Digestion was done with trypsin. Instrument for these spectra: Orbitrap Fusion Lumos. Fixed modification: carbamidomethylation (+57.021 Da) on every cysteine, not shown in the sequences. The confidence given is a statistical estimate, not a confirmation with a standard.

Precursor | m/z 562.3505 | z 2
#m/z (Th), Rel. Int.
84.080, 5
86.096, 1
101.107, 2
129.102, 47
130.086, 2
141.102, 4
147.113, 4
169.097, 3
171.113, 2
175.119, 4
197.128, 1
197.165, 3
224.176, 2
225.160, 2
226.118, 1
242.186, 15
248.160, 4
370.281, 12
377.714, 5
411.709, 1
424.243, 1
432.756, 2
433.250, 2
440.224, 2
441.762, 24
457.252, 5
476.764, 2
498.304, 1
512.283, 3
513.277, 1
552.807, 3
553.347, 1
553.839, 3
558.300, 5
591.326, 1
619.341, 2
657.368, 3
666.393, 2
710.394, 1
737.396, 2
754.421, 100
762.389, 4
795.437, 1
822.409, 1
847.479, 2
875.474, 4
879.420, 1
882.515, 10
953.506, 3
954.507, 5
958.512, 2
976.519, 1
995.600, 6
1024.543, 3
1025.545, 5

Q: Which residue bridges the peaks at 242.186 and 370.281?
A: The gap comes to 128.095. The residue that fits is lysine (K), residue mass 128.095.

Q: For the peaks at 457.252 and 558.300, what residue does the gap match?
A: A residue mass of 101.048, that of threonine (T), matches the observed gap of 101.048.

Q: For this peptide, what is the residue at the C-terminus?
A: R, that is, arginine.

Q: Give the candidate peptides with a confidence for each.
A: KLKPVTPGQR
Match probability: 0.99

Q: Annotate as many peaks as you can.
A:
y(1) 175.119
y(4) 457.252
y(5) 558.300
y(6) 657.368
y(7) 754.421
y(7)++ 377.714
y(8) 882.515
y(8)++ 441.762
y(9) 995.600
y(9)++ 498.304
b(2) 242.186
b(3) 370.281
y(4)-NH3 440.224
y(7)-NH3 737.396
y(8)-H2O++ 432.756
y(8)-NH3++ 433.250
b(2)-H2O 224.176
b(2)-NH3 225.160
a(1) 101.107
precursor-H2O++ 553.347
precursor-NH3++ 553.839
internal PV 197.128
immonium K-NH3 84.080
immonium L/I 86.096

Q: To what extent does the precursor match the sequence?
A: The m/z calculates to 562.3509, so the error is -0.8 ppm.